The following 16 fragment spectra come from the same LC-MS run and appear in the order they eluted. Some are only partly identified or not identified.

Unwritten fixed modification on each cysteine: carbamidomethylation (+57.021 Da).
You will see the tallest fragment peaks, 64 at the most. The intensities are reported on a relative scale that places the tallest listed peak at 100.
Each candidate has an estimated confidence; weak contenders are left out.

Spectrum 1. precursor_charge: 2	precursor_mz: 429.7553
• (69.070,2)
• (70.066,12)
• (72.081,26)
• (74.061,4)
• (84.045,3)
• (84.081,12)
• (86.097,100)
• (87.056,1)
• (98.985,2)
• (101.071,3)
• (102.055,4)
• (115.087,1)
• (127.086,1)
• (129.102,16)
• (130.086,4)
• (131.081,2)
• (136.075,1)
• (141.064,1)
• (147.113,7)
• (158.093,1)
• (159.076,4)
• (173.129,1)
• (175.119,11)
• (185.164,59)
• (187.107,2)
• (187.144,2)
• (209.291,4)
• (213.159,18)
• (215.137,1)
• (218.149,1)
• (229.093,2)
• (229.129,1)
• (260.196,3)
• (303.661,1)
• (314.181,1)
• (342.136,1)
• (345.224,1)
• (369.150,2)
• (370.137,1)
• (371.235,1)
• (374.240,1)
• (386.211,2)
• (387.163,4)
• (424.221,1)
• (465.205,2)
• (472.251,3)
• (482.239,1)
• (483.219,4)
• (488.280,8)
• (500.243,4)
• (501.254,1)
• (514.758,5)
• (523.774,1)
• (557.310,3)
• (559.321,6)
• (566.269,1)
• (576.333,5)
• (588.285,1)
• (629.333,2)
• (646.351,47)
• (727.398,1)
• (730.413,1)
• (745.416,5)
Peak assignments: y1 147.11, y2 260.20, y3 374.24, y5 488.28, y6 559.32, y7 646.35, y8 745.42, b2 213.16, b4 371.24, y1-H2O 129.10, y1-NH3 130.09, y7-NH3 629.33, y8-H2O 727.40, a2 185.16, internal-SA-CO 131.08, internal-SA-H2O 141.06, internal-SA 159.08, internal-VS 187.11, internal-GGN 229.09, immonium V 72.08, immonium K-NH3 84.08, immonium L/I 86.10, immonium N 87.06
Top candidate: IVSAGGNLK 99%
Theoretical neutral mass: 857.4971 Da; Share of listed intensity explained: 76%; Cleavages seen: 7 of 8; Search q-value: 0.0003; Order taken from the database: none

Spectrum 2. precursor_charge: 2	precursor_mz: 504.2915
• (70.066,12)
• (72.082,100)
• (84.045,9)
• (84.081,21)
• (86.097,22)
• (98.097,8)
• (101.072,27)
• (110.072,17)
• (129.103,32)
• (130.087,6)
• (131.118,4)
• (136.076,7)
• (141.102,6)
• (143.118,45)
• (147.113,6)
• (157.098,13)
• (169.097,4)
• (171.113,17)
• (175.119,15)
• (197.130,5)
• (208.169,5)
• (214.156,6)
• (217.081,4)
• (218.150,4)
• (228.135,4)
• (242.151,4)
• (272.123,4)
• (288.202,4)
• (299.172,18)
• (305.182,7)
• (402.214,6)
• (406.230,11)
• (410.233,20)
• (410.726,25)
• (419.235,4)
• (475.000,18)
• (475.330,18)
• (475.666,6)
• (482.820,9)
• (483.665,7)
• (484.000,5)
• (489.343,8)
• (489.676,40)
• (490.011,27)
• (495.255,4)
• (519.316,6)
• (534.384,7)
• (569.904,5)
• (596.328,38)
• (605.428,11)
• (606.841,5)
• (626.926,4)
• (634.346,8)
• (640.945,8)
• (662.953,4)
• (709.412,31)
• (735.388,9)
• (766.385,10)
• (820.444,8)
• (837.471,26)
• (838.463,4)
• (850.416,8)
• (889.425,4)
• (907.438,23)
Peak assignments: y1 175.12, y2 288.20, y5 596.33, y6 709.41, y7 837.47, y7 2+ 419.24, b2 171.11, b3 299.17, y7-NH3 820.44, y7-NH3 2+ 410.73, a2 143.12, internal-QL-CO 214.16, internal-VQ 228.14, internal-QL 242.15, immonium V 72.08, immonium Q-NH3 84.05, immonium L/I 86.10, immonium Q 101.07, immonium H 110.07
Top candidate: AVQLGNHLR 99%
Theoretical neutral mass: 1006.5672 Da; Share of listed intensity explained: 49%; Cleavages seen: 5 of 8; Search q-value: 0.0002; Order taken from the database: A1-V2, G5-H7

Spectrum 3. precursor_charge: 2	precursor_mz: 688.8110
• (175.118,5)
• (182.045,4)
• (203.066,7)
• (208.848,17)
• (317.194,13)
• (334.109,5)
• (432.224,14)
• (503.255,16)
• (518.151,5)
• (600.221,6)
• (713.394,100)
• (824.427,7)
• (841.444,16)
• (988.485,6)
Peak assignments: y1 175.12, y3 317.19, y4 432.22, y5 503.26, y7 713.39, y8 841.44, b2 203.07, y8-NH3 824.43, b5-H2O 518.15, internal-SDM 334.11
Top candidate: SDSDMQPLADAAR 99%
Theoretical neutral mass: 1375.6038 Da; Share of listed intensity explained: 85%; Cleavages seen: 7 of 12; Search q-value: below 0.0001; Order taken from the database: S1-D2, S3-M5, P7-L8

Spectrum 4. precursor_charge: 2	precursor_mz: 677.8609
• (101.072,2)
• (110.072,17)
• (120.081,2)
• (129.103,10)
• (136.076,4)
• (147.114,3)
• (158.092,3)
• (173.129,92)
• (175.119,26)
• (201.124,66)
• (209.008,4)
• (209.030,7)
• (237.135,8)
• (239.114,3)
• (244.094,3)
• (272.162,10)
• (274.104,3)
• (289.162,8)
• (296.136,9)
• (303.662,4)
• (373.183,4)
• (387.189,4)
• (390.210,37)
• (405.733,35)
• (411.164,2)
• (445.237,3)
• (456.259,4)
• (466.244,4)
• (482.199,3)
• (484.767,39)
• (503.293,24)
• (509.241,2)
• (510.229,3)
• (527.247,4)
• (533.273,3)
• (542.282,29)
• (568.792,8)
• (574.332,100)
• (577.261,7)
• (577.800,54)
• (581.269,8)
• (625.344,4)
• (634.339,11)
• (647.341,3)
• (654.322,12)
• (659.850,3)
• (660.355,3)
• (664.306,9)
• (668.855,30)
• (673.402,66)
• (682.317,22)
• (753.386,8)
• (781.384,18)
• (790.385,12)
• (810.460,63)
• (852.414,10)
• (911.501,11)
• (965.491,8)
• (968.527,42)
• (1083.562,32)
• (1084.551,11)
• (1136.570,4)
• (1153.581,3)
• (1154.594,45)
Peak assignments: y1 175.12, y2 289.16, y3 390.21, y4 503.29, y5 574.33, y6 673.40, y7 810.46, y7 2+ 405.73, y8 911.50, y8 2+ 456.26, y9 968.53, y9 2+ 484.77, y10 1083.56, y10 2+ 542.28, y11 1154.59, y11 2+ 577.80, y12 2+ 634.34, b2 201.12, b3 272.16, b4 387.19, b7 682.32, b8 781.38, b9 852.41, y1-NH3 158.09, y3-NH3 373.18, y10-H2O 2+ 533.27, y11-H2O 1136.57, y11-H2O 2+ 568.79, y12-H2O 2+ 625.34, b6-H2O 527.25, b7-H2O 664.31, a2 173.13, a7 654.32, a8 753.39, precursor-H2O 2+ 668.86, internal-HV 237.14, internal-TH 239.11, internal-ADG 244.09, internal-DGT 274.10, internal-GTH 296.14, internal-DGTH 411.16, immonium H 110.07
Top candidate: SLADGTHVAITNR 99%
Theoretical neutral mass: 1353.7001 Da; Share of listed intensity explained: 90%; Cleavages seen: 12 of 12; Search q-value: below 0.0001; Order taken from the database: none

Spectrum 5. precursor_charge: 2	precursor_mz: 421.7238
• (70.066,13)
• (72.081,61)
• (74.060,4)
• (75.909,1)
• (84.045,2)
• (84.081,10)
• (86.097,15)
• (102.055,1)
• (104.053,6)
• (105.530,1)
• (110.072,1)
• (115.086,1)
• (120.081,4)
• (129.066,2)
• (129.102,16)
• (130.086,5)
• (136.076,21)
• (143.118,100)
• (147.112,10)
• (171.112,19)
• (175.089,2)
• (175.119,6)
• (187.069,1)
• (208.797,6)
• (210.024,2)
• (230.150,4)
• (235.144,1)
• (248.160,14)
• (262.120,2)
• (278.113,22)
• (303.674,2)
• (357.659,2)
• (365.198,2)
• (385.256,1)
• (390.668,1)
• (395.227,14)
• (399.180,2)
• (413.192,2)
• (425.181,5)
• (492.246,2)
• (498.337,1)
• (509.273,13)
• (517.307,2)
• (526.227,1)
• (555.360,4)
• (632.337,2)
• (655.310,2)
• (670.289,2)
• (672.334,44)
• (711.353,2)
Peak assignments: y1 147.11, y2 248.16, y3 395.23, y4 509.27, y5 672.33, b2 171.11, y1-H2O 129.10, y1-NH3 130.09, y2-H2O 230.15, y4-NH3 492.25, y5-NH3 655.31, a2 143.12, internal-NF 262.12, internal-YN 278.11, internal-YNF 425.18, internal-YNFT 526.23, immonium V 72.08, immonium T 74.06, immonium K-NH3 84.08, immonium F 120.08, immonium Y 136.08
Top candidate: AVYNFTK 99%
Theoretical neutral mass: 841.4334 Da; Share of listed intensity explained: 81%; Cleavages seen: 5 of 6; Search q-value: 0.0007; Order taken from the database: A1-V2

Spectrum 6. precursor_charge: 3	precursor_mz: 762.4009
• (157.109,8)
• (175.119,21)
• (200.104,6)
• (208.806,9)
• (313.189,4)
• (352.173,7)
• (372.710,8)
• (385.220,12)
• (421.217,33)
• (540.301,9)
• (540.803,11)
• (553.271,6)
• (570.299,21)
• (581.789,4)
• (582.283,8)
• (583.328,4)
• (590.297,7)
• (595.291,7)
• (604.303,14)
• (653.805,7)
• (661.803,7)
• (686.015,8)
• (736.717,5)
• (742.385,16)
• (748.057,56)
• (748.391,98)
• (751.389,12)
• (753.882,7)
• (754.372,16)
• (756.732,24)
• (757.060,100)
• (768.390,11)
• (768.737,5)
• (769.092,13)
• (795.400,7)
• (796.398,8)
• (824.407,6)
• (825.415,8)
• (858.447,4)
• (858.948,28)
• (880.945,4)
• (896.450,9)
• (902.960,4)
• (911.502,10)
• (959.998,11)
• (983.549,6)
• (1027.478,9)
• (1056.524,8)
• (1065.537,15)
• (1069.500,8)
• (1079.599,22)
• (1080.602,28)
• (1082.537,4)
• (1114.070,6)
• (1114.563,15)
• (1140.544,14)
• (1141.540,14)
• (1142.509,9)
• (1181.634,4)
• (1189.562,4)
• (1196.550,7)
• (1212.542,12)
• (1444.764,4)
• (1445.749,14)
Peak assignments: y1 175.12, y5 583.33, y9 911.50, y11 1079.60, y11 2+ 540.30, y14 1444.76, y16 2+ 858.45, b5 570.30, b7 2+ 421.22, b9 2+ 553.27, b15 2+ 795.40, y1-H2O 157.11, y3-NH3 352.17, y20-NH3 2+ 1056.52, b7-NH3 824.41, b10-NH3 1189.56, b10-NH3 2+ 595.29, precursor-NH3 3+ 756.73, y11 2+ M+1 540.80, y11 M+1 1080.60
Top candidate: RLNADRDYTTPAGGTLTLHGR 90%
Theoretical neutral mass: 2284.1672 Da; Share of listed intensity explained: 27%; Cleavages seen: 8 of 20; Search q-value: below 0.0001; Order taken from the database: R1-D5, R6-D7, Y8-T9, P11-A12, G13-T15, T17-G20

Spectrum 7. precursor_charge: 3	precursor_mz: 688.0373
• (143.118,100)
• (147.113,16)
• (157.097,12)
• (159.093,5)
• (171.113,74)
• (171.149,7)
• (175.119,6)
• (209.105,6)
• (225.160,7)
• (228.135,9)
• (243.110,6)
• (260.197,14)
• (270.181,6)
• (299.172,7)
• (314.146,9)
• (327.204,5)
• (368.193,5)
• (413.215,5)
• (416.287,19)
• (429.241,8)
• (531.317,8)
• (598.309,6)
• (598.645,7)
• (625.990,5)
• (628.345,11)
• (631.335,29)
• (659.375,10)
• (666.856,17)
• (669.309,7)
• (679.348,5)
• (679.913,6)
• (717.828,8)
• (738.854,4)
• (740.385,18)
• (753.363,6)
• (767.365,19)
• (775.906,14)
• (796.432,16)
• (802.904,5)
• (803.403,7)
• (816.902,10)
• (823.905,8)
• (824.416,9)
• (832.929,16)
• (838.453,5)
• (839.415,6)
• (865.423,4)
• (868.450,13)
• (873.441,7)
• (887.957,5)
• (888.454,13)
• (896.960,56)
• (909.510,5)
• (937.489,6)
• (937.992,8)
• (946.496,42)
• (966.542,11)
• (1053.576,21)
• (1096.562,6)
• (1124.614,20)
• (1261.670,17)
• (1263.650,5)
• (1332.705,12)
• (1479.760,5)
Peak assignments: y1 147.11, y2 260.20, y4 416.29, y5 531.32, y6 659.38, y7 796.43, y8 909.51, y9 966.54, y10 1053.58, y11 1124.61, y12 1261.67, y12 2+ 631.34, y13 1332.71, y13 2+ 666.86, y14 1479.76, y14 2+ 740.39, y15 2+ 775.91, y16 2+ 832.93, y17 2+ 868.45, y18 2+ 896.96, y18 3+ 598.31, y19 2+ 946.50, b2 171.11, b3 270.18, b4 327.20, b12 1096.56, b17 2+ 823.91, y16-NH3 2+ 824.42, y18-H2O 2+ 887.96, y18-NH3 2+ 888.45, y19-H2O 2+ 937.49, y19-NH3 2+ 937.99, a2 143.12, internal-VG 157.10, internal-AH 209.11, internal-VGA 228.14, internal-GAN 243.11, internal-GANA 314.15, y18 3+ M+1 598.65
Top candidate: AVVGANAFAHASGIHQDGVLK 99%
Theoretical neutral mass: 2061.0756 Da; Share of listed intensity explained: 80%; Cleavages seen: 18 of 20; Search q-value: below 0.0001; Order taken from the database: A1-V2, G18-V19

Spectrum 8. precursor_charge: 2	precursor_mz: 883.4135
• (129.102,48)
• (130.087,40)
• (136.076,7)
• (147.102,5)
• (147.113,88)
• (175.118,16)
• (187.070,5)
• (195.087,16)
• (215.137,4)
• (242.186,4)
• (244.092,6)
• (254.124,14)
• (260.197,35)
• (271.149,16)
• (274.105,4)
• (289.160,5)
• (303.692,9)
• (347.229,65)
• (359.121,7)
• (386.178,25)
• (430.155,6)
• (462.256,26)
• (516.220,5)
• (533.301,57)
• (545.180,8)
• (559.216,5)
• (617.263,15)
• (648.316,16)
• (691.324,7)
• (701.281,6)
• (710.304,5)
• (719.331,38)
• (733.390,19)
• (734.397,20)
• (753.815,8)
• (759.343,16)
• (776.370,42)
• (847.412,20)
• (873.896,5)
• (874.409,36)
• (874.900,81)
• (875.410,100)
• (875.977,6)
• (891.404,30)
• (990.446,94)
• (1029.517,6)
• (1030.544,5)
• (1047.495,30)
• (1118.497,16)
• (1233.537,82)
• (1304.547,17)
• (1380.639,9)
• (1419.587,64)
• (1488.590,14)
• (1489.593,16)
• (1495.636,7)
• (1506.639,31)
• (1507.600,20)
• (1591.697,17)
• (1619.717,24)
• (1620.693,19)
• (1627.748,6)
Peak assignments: y1 147.11, y2 260.20, y3 347.23, y4 462.26, y5 533.30, y6 648.32, y7 776.37, y8 891.40, y10 1047.50, y12 1380.64, b2 271.15, b3 386.18, b5 719.33, b7 875.41, b8 990.45, b9 1118.50, b10 1233.54, b10 2+ 617.26, b11 1304.55, b12 1419.59, b12 2+ 710.30, b13 1506.64, b13 2+ 753.82, b14 1619.72, y1-H2O 129.10, y1-NH3 130.09, y2-H2O 242.19, y7-NH3 759.34, b2-NH3 254.12, b4-NH3 516.22, b12-H2O 2+ 701.28, b13-H2O 1488.59, b13-NH3 1489.59, precursor-H2O 2+ 874.41, precursor-NH3 2+ 874.90, internal-DA 187.07, internal-DQ 244.09, internal-ADS 274.11, internal-DQD 359.12, internal-DQDA 430.16
Top candidate: NRDFWGVDQDADSLK 99%
Theoretical neutral mass: 1764.8067 Da; Share of listed intensity explained: 84%; Cleavages seen: 11 of 14; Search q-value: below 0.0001; Order taken from the database: N1-R2, F4-W5, G6-V7

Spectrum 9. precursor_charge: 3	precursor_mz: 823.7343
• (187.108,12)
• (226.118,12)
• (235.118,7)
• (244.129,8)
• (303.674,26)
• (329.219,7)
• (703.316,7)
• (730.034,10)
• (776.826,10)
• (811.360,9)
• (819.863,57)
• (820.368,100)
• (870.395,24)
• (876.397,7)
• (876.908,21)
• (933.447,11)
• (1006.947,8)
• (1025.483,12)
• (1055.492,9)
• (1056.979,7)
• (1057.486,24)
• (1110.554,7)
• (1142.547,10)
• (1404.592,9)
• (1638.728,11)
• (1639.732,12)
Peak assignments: y8 870.40, y10 1055.49, y13 1404.59, y15 1638.73, y15 2+ 819.86, y16 2+ 876.40, y19 2+ 1056.98, b2 187.11, b3 244.13, y15-NH3 2+ 811.36, b3-H2O 226.12, b18-NH3 2+ 933.45, y15 2+ M+1 820.37, y15 M+1 1639.73
Top candidate: VSGLTM(ox)LLPHGYEGQGPEHSSTR 90%
Theoretical neutral mass: 2468.1754 Da; Share of listed intensity explained: 66%; Cleavages seen: 8 of 22; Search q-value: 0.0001; Order taken from the database: V1-S2, T5-L7, P9-H10, G11-E13, G14-Q15, G16-R23

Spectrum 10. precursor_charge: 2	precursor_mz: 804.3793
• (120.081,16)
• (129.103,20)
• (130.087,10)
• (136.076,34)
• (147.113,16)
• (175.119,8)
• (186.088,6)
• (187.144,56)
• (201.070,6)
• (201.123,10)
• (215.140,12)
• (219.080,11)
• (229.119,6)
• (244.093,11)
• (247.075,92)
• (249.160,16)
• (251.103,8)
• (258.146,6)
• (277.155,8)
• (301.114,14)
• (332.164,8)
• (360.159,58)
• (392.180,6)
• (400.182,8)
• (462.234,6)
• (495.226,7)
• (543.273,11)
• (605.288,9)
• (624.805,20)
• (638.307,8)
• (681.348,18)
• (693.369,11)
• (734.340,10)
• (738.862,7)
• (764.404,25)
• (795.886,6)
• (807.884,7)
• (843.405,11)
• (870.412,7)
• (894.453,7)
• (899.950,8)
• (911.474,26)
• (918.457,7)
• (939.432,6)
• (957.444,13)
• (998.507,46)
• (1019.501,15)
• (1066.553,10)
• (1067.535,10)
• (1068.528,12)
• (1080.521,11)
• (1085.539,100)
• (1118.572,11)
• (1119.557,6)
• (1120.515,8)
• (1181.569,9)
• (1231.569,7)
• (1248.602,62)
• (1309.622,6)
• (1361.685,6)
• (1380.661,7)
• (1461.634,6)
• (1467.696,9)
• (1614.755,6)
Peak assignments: y1 147.11, y5 693.37, y6 764.40, y7 911.47, y8 998.51, y9 1085.54, y9 2+ 543.27, y10 1248.60, y10 2+ 624.81, y11 1361.69, y11 2+ 681.35, y12 2+ 738.86, b2 247.08, b3 360.16, y1-H2O 129.10, y1-NH3 130.09, y2-H2O 258.15, y7-NH3 894.45, y9-H2O 1067.54, y10-NH3 1231.57, a2 219.08, a3 332.16, internal-AN 186.09, internal-DI-CO 201.12, internal-DI 229.12, internal-IY-CO 249.16, internal-YS 251.10, internal-IY 277.16, internal-DIY 392.18, immonium F 120.08, immonium Y 136.08
Top candidate: MDIYSSFANRFEK 99%
Theoretical neutral mass: 1606.7450 Da; Share of listed intensity explained: 67%; Cleavages seen: 9 of 12; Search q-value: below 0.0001; Order taken from the database: N9-E12

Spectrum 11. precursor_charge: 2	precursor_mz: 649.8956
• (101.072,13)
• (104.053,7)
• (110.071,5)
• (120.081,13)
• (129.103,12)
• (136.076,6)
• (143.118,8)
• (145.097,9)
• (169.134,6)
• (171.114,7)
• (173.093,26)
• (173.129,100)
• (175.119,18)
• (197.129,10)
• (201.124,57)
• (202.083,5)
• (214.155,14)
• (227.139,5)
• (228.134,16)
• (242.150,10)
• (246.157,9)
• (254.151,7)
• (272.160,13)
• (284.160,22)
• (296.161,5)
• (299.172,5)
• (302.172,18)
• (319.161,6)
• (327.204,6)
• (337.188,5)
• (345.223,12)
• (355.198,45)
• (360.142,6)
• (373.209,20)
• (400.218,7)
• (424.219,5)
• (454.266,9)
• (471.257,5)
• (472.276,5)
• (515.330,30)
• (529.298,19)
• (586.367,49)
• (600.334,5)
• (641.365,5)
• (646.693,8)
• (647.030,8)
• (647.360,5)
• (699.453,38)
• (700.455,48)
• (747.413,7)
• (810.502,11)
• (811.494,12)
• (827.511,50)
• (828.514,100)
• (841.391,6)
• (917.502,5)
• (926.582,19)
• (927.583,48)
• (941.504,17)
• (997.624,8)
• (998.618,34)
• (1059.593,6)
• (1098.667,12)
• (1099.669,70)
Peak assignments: y1 175.12, y2 246.16, y3 345.22, y5 515.33, y6 586.37, y7 699.45, y8 827.51, y9 926.58, y10 997.62, y11 1098.67, b2 201.12, b3 302.17, b4 373.21, b5 472.28, b6 600.33, b3-H2O 284.16, b4-H2O 355.20, b5-H2O 454.27, a2 173.13, internal-AV-CO 143.12, internal-TA-CO 145.10, internal-AV 171.11, internal-TA 173.09, internal-QI-CO 214.16, internal-VQ 228.13, internal-QI 242.15, internal-VTA-H2O 254.15, internal-VTA 272.16, internal-AVQ 299.17, internal-TAVQ 400.22, immonium Q 101.07
Top candidate: TVTAVQIAGLVAR 99%
Theoretical neutral mass: 1297.7718 Da; Share of listed intensity explained: 56%; Cleavages seen: 10 of 12; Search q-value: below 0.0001; Order taken from the database: T1-V2, G9-L10

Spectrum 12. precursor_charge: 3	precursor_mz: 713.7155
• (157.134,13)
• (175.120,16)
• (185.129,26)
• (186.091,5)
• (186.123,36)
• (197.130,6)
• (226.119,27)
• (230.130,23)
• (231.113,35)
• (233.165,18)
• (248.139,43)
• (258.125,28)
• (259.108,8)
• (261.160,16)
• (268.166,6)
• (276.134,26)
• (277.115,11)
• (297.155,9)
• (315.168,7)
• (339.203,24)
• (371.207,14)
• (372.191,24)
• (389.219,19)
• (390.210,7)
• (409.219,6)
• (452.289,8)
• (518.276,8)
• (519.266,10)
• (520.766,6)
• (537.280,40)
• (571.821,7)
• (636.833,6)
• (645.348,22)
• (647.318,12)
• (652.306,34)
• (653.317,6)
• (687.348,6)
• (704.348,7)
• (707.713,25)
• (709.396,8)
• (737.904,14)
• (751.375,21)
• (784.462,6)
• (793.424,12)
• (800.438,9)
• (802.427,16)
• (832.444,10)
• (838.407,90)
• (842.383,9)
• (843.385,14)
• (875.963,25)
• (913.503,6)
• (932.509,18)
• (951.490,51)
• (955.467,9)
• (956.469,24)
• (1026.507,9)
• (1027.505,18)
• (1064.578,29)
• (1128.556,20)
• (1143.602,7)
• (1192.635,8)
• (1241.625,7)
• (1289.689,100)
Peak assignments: y1 175.12, y3 409.22, y4 537.28, y5 652.31, y6 751.38, y7 838.41, y8 951.49, y9 1064.58, y10 1192.64, y11 1289.69, y11 2+ 645.35, y12 2+ 709.40, y13 2+ 737.90, y14 2+ 802.43, y15 2+ 875.96, y16 2+ 932.51, b2 276.13, b3 389.22, y11-NH3 2+ 636.83, b2-H2O 258.13, b2-NH3 259.11, b3-H2O 371.21, b3-NH3 372.19, b4-H2O 518.28, b4-NH3 519.27, b5-H2O 647.32, b6-H2O 704.35, b7-H2O 832.44, b14-NH3 2+ 793.42, a2 248.14, precursor-H2O 3+ 707.71, internal-GK 186.12, internal-PQ 226.12, internal-FL-CO 233.17, internal-FL 261.16, internal-EGK-H2O 297.16, internal-EGK 315.17, internal-PQL 339.20, internal-PQLL 452.29
Top candidate: QFLFEGKPQLLSVDQFSR 50% or QFLFEGKPQLISVDQFSR 50%
I/L variants: identical fragment masses.

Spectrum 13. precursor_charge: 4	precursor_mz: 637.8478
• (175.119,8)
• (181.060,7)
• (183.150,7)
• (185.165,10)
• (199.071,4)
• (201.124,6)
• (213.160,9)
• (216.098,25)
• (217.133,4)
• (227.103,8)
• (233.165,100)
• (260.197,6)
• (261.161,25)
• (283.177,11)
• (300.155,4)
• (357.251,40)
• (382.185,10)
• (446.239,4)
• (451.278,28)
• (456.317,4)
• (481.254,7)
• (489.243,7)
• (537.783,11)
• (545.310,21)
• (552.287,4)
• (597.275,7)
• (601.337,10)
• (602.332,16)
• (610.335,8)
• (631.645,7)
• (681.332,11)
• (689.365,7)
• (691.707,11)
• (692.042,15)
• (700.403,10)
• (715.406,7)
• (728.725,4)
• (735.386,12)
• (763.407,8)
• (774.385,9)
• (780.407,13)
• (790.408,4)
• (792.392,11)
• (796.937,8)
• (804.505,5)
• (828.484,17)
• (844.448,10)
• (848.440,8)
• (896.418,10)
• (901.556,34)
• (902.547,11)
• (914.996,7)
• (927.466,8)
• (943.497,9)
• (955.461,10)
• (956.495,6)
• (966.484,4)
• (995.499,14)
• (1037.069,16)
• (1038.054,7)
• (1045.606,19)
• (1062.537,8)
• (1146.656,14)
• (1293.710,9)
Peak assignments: y2 260.20, y3 357.25, y4 456.32, y7 804.51, y8 901.56, y8 2+ 451.28, y10 1045.61, y11 1146.66, y12 1293.71, y15 2+ 796.94, y17 2+ 915.00, y17 3+ 610.34, y19 2+ 1037.07, y19 3+ 691.71, y21 3+ 763.41, b2 261.16, b8 956.50, a2 233.17, internal-LS 201.12, internal-SQ 216.10, internal-PGK 283.18, internal-VAE 300.16, internal-PFH 382.19, internal-PGKY 446.24, internal-PFHV 481.25, internal-PGKYV 545.31, internal-PFHVAE 681.33, y19 3+ M+1 692.04
Top candidate: FLSQPFHVAEVFTGSPGKYVPLK 99%
Theoretical neutral mass: 2547.3526 Da; Share of listed intensity explained: 60%; Cleavages seen: 12 of 22; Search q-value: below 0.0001; Order taken from the database: F1-L2, S3-Q4, P5-F6, H7-V8, A9-V11, G14-S15, G17-Y19, L22-K23

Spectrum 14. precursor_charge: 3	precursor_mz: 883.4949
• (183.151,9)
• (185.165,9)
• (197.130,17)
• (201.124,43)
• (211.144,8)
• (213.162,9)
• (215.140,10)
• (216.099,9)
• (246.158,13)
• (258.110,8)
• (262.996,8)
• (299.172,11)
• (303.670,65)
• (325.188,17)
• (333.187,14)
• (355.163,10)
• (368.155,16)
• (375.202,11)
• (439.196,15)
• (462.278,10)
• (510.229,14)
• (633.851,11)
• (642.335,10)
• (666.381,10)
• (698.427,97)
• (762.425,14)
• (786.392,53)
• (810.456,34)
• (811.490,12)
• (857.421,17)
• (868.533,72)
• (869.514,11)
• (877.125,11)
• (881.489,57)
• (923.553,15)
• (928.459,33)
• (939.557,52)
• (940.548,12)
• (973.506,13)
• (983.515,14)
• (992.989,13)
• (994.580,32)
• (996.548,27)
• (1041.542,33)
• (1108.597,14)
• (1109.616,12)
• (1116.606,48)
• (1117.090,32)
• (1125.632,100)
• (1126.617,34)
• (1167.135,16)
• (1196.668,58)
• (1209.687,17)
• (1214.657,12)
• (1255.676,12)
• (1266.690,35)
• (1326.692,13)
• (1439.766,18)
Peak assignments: y2 246.16, y3 375.20, y6 698.43, y7 811.49, y8 868.53, y9 939.56, y11 1125.63, y12 1196.67, y14 1439.77, b8 810.46, b9 923.55, b9 2+ 462.28, b10 994.58, b12 1209.69, b13 1266.69, b13 2+ 633.85, b15 2+ 762.43, y11-NH3 1108.60, y20-NH3 2+ 996.55, internal-LP-CO 183.15, internal-PV 197.13, internal-LP 211.14, internal-SQ 216.10, internal-AGE 258.11
Top candidate: MRPVGVVALASQGWAGEAGLPLLEAR 90%
Theoretical neutral mass: 2647.4268 Da; Share of listed intensity explained: 50%; Cleavages seen: 13 of 25; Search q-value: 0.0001; Order taken from the database: M1-A8, S11-Q12, G16-E17, P21-L23, A25-R26

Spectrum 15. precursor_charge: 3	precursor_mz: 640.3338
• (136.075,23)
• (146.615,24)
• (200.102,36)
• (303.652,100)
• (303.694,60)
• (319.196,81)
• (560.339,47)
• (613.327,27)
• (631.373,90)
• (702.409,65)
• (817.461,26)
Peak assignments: y3 319.20, y6 560.34, y7 631.37, y8 702.41, b2 200.10
Top candidate: QAVEIAETNFNAAAAVATK 90%
Theoretical neutral mass: 1917.9796 Da; Share of listed intensity explained: 55%; Cleavages seen: 5 of 18; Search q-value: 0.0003; Order taken from the database: Q1-A2, V3-N11, A14-V16, A17-K19

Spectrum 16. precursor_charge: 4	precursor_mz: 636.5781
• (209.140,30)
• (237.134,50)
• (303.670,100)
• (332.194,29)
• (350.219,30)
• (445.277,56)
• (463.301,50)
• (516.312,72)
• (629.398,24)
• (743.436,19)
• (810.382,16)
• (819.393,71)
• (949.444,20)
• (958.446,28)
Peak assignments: y3 332.19, y4 445.28, y5 516.31, y6 629.40, y7 743.44, b2 237.13, b3 350.22, b4 463.30, b15 2+ 819.39, b15-H2O 2+ 810.38, b17-NH3 2+ 949.44, a2 209.14
Top candidate: HVLIQGNTDERGTSEYNLALGQK 90%
Theoretical neutral mass: 2542.2776 Da; Share of listed intensity explained: 79%; Cleavages seen: 9 of 22; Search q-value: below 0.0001; Order taken from the database: H1-V2, Q5-E15, G21-K23

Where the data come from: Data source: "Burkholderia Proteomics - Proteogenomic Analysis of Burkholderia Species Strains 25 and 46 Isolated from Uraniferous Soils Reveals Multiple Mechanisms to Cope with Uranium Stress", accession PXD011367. Sample source (organism): Burkholderia sp. H5.7(2011). Recorded for this sample: strain: SRS-46; genome: SAMN08567954; material: cells; treatment: untreated (no uranium); dose: 0 µM uranium; time: 1 day; medium: 4 M medium with 0.04% yeast extract. Proteolytic enzyme: trypsin. Spectra from Q Exactive.